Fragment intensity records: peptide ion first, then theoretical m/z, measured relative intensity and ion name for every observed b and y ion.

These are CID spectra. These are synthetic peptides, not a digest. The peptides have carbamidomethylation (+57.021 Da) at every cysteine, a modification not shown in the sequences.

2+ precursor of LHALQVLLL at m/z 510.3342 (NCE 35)
```text
  218.1394 : 0.001 "b4++"
  245.1860 : 0.112 "y2"
  251.1503 : 0.003 "b2"
  282.1686 : 0.001 "b5++"
  322.1874 : 0.003 "b3"
  331.7029 : 0.003 "b6++"
  358.2700 : 0.032 "y3"
  388.2449 : 0.239 "b7++"
  435.2714 : 0.010 "b4"
  444.7869 : 1.000 "b8++"
  453.7922 : 0.004 "y8++"
  457.3384 : 0.025 "y4"
  563.3300 : 0.035 "b5"
  585.3970 : 0.008 "y5"
  662.3984 : 0.076 "b6"
  698.4811 : 0.003 "y6"
  769.5182 : 0.002 "y7"
  775.4825 : 0.329 "b7"
  888.5665 : 0.102 "b8"
  906.5771 : 0.001 "y8"
```

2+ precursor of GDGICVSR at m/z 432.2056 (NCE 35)
```text
  173.0557 : 0.019 "b2"
  175.1190 : 0.028 "y1"
  230.0771 : 0.015 "b3"
  261.1287 : 0.010 "y4++"
  262.1510 : 0.107 "y2"
  343.1612 : 0.211 "b4"
  346.1814 : 0.138 "y6++"
  361.2194 : 0.093 "y3"
  403.6949 : 0.025 "y7++"
  503.1919 : 0.036 "b5"
  521.2501 : 1.000 "y4"
  602.2603 : 0.068 "b6"
  634.3341 : 0.017 "y5"
  689.2923 : 0.022 "b7"
  691.3556 : 0.063 "y6"
```

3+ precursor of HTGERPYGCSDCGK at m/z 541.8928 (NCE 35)
```text
  182.5861 : 0.005 "y3++"
  204.1343 : 0.041 "y2"
  239.1139 : 0.099 "b2"
  240.0996 : 0.030 "y4++"
  296.1353 : 0.011 "b3"
  363.6309 : 0.023 "y6++"
  364.1649 : 0.829 "y3"
  421.2012 : 0.039 "b7++"
  425.1779 : 0.039 "b4"
  473.6733 : 0.030 "y8++"
  479.1919 : 0.020 "y4"
  522.1997 : 0.775 "y9++"
  529.7272 : 0.621 "b9++"
  566.2239 : 0.053 "y5"
  581.2791 : 0.079 "b5"
  600.2502 : 0.115 "y10++"
  630.7567 : 0.662 "b11++"
  664.7715 : 0.038 "y11++"
  678.3318 : 0.023 "b6"
  693.2823 : 0.745 "y12++"
  710.7721 : 0.024 "b12++"
  726.2545 : 0.070 "y6"
  739.2828 : 0.316 "b13++"
  743.8061 : 1.000 "y13++"
  783.2760 : 0.066 "y7"
  898.4166 : 0.009 "b8"
  946.3394 : 0.003 "y8"
  1043.3921 : 0.029 "y9"
  1145.4792 : 0.003 "b10"
```

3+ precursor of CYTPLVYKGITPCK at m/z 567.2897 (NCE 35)
```text
  202.6017 : 0.001 "y3++"
  253.1256 : 0.001 "y4++"
  307.1435 : 0.017 "y2"
  324.1013 : 0.098 "b2"
  338.1783 : 0.006 "y6++"
  402.2258 : 0.028 "y7++"
  404.1962 : 0.043 "y3"
  425.1489 : 0.099 "b3"
  483.7575 : 0.047 "y8++"
  505.2439 : 0.054 "y4"
  522.2017 : 0.011 "b4"
  533.2917 : 0.050 "y9++"
  541.7706 : 0.010 "b9++"
  589.8337 : 0.030 "y10++"
  598.3126 : 0.005 "b10++"
  618.3279 : 0.020 "y5"
  635.2858 : 0.008 "b5"
  638.3601 : 0.262 "y11++"
  648.8365 : 0.009 "b11++"
  675.3494 : 0.167 "y6"
  688.8840 : 1.000 "y12++"
  697.3629 : 0.007 "b12++"
  734.3542 : 0.031 "b6"
  770.4156 : 0.087 "y13++"
  777.3782 : 0.021 "b13++"
  803.4444 : 0.016 "y7"
  897.4175 : 0.020 "b7"
  966.5077 : 0.022 "y8"
  1025.5125 : 0.001 "b8"
  1065.5762 : 0.005 "y9"
  1082.5339 : 0.001 "b9"
  1178.6602 : 0.002 "y10"
  1195.6180 : 0.001 "b10"
  1296.6656 : 0.002 "b11"
```

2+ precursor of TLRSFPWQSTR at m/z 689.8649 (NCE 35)
```text
  215.1390 : 0.025 "b2"
  276.1666 : 0.035 "y2"
  339.1719 : 0.012 "y5++"
  351.7003 : 0.017 "b6++"
  363.1987 : 0.079 "y3"
  371.2401 : 0.191 "b3"
  387.6983 : 0.025 "y6++"
  444.7400 : 0.024 "b7++"
  458.2722 : 0.095 "b4"
  461.2325 : 0.008 "y7++"
  491.2572 : 0.067 "y4"
  508.7693 : 0.021 "b8++"
  552.2853 : 0.039 "b9++"
  582.7991 : 0.116 "y9++"
  605.3406 : 0.355 "b5"
  639.3411 : 0.083 "y10++"
  677.3365 : 0.076 "y5"
  702.3933 : 0.034 "b6"
  774.3893 : 1.000 "y6"
  888.4727 : 0.248 "b7"
  921.4577 : 0.376 "y7"
  1008.4897 : 0.753 "y8"
  1016.5312 : 0.316 "b8"
  1103.5632 : 0.097 "b9"
  1164.5908 : 0.003 "y9"
  1204.6110 : 0.165 "b10"
```

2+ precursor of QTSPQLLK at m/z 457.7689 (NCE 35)
```text
  147.1128 : 0.325 "y1"
  230.1135 : 0.156 "b2"
  251.1734 : 0.018 "y4++"
  260.1969 : 0.494 "y2"
  299.6998 : 1.000 "y5++"
  317.1456 : 0.027 "b3"
  343.2158 : 0.515 "y6++"
  373.2809 : 0.968 "y3"
  393.7396 : 0.038 "y7++"
  414.1983 : 0.088 "b4"
  501.3395 : 0.124 "y4"
  542.2569 : 0.021 "b5"
  598.3923 : 0.774 "y5"
  655.3409 : 0.033 "b6"
  685.4243 : 0.404 "y6"
  768.4250 : 0.091 "b7"
  786.4720 : 0.070 "y7"
```

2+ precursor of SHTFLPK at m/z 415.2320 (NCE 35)
```text
  147.1128 : 0.056 "y1"
  225.0982 : 0.767 "b2"
  237.1108 : 0.001 "b4++"
  244.1656 : 0.404 "y2"
  252.6627 : 0.001 "y4++"
  293.6528 : 0.002 "b5++"
  303.1865 : 0.002 "y5++"
  326.1459 : 0.105 "b3"
  342.1792 : 0.008 "b6++"
  357.2496 : 0.046 "y3"
  371.7159 : 0.274 "y6++"
  473.2143 : 0.053 "b4"
  504.3181 : 0.191 "y4"
  586.2984 : 0.324 "b5"
  605.3657 : 1.000 "y5"
  683.3511 : 0.072 "b6"
  742.4246 : 0.005 "y6"
```

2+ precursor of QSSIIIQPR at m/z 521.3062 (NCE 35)
```text
  175.1190 : 0.019 "y1"
  216.0979 : 0.039 "b2"
  257.1608 : 0.004 "y4++"
  272.1717 : 0.234 "y2"
  303.1299 : 0.059 "b3"
  313.7029 : 0.009 "y5++"
  370.2449 : 0.012 "y6++"
  400.2303 : 0.411 "y3"
  413.7609 : 0.013 "y7++"
  416.2140 : 0.131 "b4"
  457.2769 : 0.026 "y8++"
  513.3143 : 1.000 "y4"
  529.2980 : 0.024 "b5"
  626.3984 : 0.656 "y5"
  642.3821 : 0.058 "b6"
  739.4825 : 0.138 "y6"
  770.4407 : 0.049 "b7"
  826.5145 : 0.091 "y7"
  867.4935 : 0.003 "b8"
  913.5466 : 0.042 "y8"
```

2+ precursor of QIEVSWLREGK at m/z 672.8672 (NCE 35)
```text
  204.1343 : 0.079 "y2"
  242.1499 : 0.073 "b2"
  333.1768 : 0.060 "y3"
  371.1925 : 0.148 "b3"
  394.7243 : 0.027 "y6++"
  438.2403 : 0.156 "y7++"
  470.2609 : 0.067 "b4"
  487.7745 : 0.229 "y8++"
  489.2780 : 0.331 "y4"
  552.2958 : 0.178 "y9++"
  557.2930 : 0.046 "b5"
  571.3036 : 0.034 "b9++"
  599.8144 : 0.572 "b10++"
  602.3621 : 0.383 "y5"
  608.8379 : 0.116 "y10++"
  743.3723 : 0.032 "b6"
  788.4413 : 0.418 "y6"
  856.4564 : 0.045 "b7"
  875.4734 : 1.000 "y7"
  974.5418 : 0.411 "y8"
  1012.5574 : 0.090 "b8"
  1103.5844 : 0.707 "y9"
  1141.6000 : 0.185 "b9"
  1198.6215 : 0.133 "b10"
  1216.6685 : 0.094 "y10"
```

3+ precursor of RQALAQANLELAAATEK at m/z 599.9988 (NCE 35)
```text
  189.1052 : 0.011 "y3++"
  235.1477 : 0.034 "b4++"
  260.1423 : 0.030 "y5++"
  276.1554 : 0.071 "y2"
  285.1670 : 0.034 "b2"
  295.6609 : 0.016 "y6++"
  334.6956 : 0.034 "b6++"
  352.2029 : 0.122 "y7++"
  356.2041 : 0.030 "b3"
  370.2141 : 0.216 "b7++"
  377.2031 : 0.292 "y3"
  427.2356 : 0.210 "b8++"
  448.2402 : 0.280 "y4"
  469.2881 : 0.267 "b4"
  473.2662 : 0.091 "y9++"
  483.7776 : 0.622 "b9++"
  519.2773 : 0.400 "y5"
  530.2877 : 0.333 "y10++"
  540.3253 : 0.281 "b5"
  548.2989 : 0.862 "b10++"
  565.8062 : 0.168 "y11++"
  590.3144 : 1.000 "y6"
  604.8409 : 0.025 "b11++"
  640.3595 : 0.562 "b12++"
  665.3541 : 0.240 "y13++"
  668.3839 : 0.177 "b6"
  675.8781 : 0.351 "b13++"
  703.3985 : 0.547 "y7"
  739.4210 : 0.203 "b7"
  757.4147 : 0.107 "y15++"
  761.9205 : 0.129 "b15++"
  821.4440 : 0.043 "y16++"
  826.4418 : 0.123 "b16++"
  832.4411 : 0.812 "y8"
  853.4639 : 0.127 "b8"
  945.5251 : 0.064 "y9"
  966.5479 : 0.041 "b9"
  1059.5681 : 0.053 "y10"
  1095.5906 : 0.039 "b10"
  1130.6052 : 0.019 "y11"
  1208.6746 : 0.004 "b11"
  1258.6637 : 0.004 "y12"
```

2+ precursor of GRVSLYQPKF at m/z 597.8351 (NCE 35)
```text
  214.1299 : 0.005 "b2"
  257.1608 : 0.001 "b5++"
  294.1812 : 0.029 "y2"
  313.1983 : 0.005 "b3"
  338.6925 : 0.011 "b6++"
  391.2340 : 0.220 "y3"
  398.2236 : 0.001 "y6++"
  400.2303 : 0.009 "b4"
  402.7218 : 0.014 "b7++"
  451.2481 : 0.018 "b8++"
  513.3143 : 0.045 "b5"
  515.2957 : 0.031 "b9++"
  519.2925 : 0.010 "y4"
  569.3244 : 0.006 "y9++"
  676.3777 : 0.134 "b6"
  682.3559 : 0.010 "y5"
  795.4399 : 0.004 "y6"
  804.4363 : 1.000 "b7"
  882.4720 : 0.009 "y7"
  901.4890 : 0.009 "b8"
  981.5404 : 0.010 "y8"
  1029.5840 : 0.017 "b9"
```

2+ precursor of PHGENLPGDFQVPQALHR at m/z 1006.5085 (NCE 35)
```text
  292.1404 : 0.003 "b3"
  312.1779 : 0.019 "y2"
  421.1830 : 0.030 "b4"
  425.2619 : 0.028 "y3"
  496.2990 : 0.033 "y4"
  535.2260 : 0.026 "b5"
  548.3065 : 0.006 "y9++"
  624.3576 : 0.017 "y5"
  646.3069 : 0.004 "b12++"
  648.3100 : 0.346 "b6"
  682.8571 : 0.066 "y12++"
  721.4104 : 0.841 "y6"
  739.3992 : 0.009 "y13++"
  745.3628 : 0.015 "b7"
  794.3812 : 0.003 "b15++"
  796.4206 : 0.009 "y14++"
  802.3842 : 0.027 "b8"
  820.4788 : 0.154 "y7"
  889.4526 : 0.373 "y16++"
  917.4112 : 0.377 "b9"
  919.4526 : 0.034 "b17++"
  948.5374 : 0.070 "y8"
  957.9821 : 0.159 "y17++"
  1064.4796 : 0.039 "b10"
  1095.6058 : 0.693 "y9"
  1192.5382 : 0.096 "b11"
  1210.6327 : 0.036 "y10"
  1267.6542 : 0.054 "y11"
  1291.6066 : 0.522 "b12"
  1364.7069 : 1.000 "y12"
  1388.6593 : 0.007 "b13"
  1477.7910 : 0.078 "y13"
  1516.7179 : 0.025 "b14"
  1587.7550 : 0.026 "b15"
  1591.8340 : 0.060 "y14"
  1700.8391 : 0.041 "b16"
  1720.8766 : 0.015 "y15"
  1777.8979 : 0.226 "y16"
  1837.8979 : 0.061 "b17"
  1914.9569 : 0.001 "y17"
```

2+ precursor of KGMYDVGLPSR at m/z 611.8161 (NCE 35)
```text
  175.1190 : 0.023 "y1"
  186.1237 : 0.015 "b2"
  262.1510 : 0.015 "y2"
  265.1583 : 0.003 "y5++"
  298.1309 : 0.005 "b5++"
  314.6925 : 0.003 "y6++"
  317.1642 : 0.049 "b3"
  359.2037 : 0.429 "y3"
  372.2060 : 0.005 "y7++"
  376.1758 : 0.003 "b7++"
  472.2878 : 0.117 "y4"
  480.2275 : 0.159 "b4"
  481.2442 : 0.050 "b9++"
  519.2579 : 0.018 "y9++"
  529.3093 : 0.778 "y5"
  595.2545 : 0.494 "b5"
  628.3777 : 1.000 "y6"
  694.3229 : 0.204 "b6"
  743.4046 : 0.510 "y7"
  751.3444 : 0.045 "b7"
  864.4284 : 0.354 "b8"
  906.4680 : 0.437 "y8"
  961.4811 : 0.013 "b9"
  1037.5084 : 0.231 "y9"
  1048.5132 : 0.057 "b10"
  1094.5299 : 0.946 "y10"
```

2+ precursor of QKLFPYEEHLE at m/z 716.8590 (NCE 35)
```text
  257.1608 : 0.031 "b2"
  261.1445 : 0.025 "y2"
  370.2449 : 0.088 "b3"
  389.2183 : 0.014 "b6++"
  398.2034 : 0.041 "y3"
  410.1796 : 0.006 "y6++"
  458.7060 : 0.042 "y7++"
  517.3133 : 0.107 "b4"
  518.2609 : 0.025 "b8++"
  527.2460 : 0.076 "y4"
  532.2402 : 0.024 "y8++"
  586.7904 : 0.040 "b9++"
  614.3661 : 0.017 "b5"
  643.3324 : 0.255 "b10++"
  656.2886 : 0.075 "y5"
  777.4294 : 0.003 "b6"
  819.3519 : 0.031 "y6"
  906.4720 : 0.041 "b7"
  916.4047 : 1.000 "y7"
  1035.5145 : 0.031 "b8"
  1063.4731 : 0.261 "y8"
  1172.5735 : 0.018 "b9"
  1176.5571 : 0.193 "y9"
  1285.6576 : 0.004 "b10"
```